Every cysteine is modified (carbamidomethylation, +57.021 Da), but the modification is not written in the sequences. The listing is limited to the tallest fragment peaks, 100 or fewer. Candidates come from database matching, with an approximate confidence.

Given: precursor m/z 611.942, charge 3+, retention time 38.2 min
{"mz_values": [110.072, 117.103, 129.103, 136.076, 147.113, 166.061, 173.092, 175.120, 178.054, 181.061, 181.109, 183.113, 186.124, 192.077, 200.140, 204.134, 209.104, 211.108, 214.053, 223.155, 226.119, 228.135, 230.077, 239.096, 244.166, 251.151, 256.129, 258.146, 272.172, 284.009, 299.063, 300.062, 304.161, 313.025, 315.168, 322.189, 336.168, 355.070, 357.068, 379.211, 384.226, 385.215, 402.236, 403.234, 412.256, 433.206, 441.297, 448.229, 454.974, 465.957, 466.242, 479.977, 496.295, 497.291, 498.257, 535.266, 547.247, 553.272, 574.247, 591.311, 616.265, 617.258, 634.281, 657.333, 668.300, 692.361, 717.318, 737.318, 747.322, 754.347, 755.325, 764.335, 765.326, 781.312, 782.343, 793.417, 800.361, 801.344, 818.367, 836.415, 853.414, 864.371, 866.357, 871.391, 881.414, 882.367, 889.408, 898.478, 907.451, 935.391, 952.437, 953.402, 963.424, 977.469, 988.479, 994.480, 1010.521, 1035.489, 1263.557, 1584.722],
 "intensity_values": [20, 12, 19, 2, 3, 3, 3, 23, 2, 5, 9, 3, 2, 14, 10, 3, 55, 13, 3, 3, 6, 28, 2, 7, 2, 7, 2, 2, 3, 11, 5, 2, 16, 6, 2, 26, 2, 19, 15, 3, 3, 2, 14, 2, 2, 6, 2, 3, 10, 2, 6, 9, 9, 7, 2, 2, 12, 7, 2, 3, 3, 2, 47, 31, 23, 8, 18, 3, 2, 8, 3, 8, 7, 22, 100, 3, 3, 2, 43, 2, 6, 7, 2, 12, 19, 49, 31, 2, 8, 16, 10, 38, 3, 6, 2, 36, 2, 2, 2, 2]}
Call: AHLGSSDNVATM[Oxidation]SNEER (confidence 99%)
Mods: oxidation on M12 | Monoisotopic mass: 1832.7959 Da | Backbone bonds with an ion: 15 of 16 | Source protein: Soluble lamin-associated protein of 75 kDa (FAM169A, Q9Y6X4) | Taxon: Homo sapiens
Ion assignments: {"b8+": 782.343, "b2+": 209.104, "y7+": 882.367, "y5+": 634.281, "y7-CH4SO+": 818.367, "y8+": 953.402, "y8-CH4SO+": 889.408, "b3+": 322.189, "y1+": 175.120, "b7+": 668.300, "y6+": 781.312, "Imm-H": 110.072, "b9+": 881.414, "y6-CH4SO+": 717.318, "y8-H2O+": 935.391, "y2+": 304.161, "y4+": 547.247, "a2+": 181.109, "b8-H2O+": 764.335, "a8+": 754.347, "b6+": 553.272, "internal HL": 251.151, "b8-NH3+": 765.326, "b5+": 466.242, "a9+": 853.414, "y3+": 433.206, "internal HL-CO": 223.155, "b5-H2O+": 448.229, "y5-H2O+": 616.265, "b4+": 379.211, "internal AT": 173.092, "b11-H2O+": 1035.489, "y5-NH3+": 617.258, "b6-H2O+": 535.266, "internal DN": 230.077, "y9-CH4SO+": 988.479, "internal LGS": 258.146}

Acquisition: Source organism: Homo sapiens. The sample: strain: HEK293T; material: cells; method: Q Exactive, data-dependent MS/MS. Digestion was done with trypsin. Fragmentation was carried out by HCD.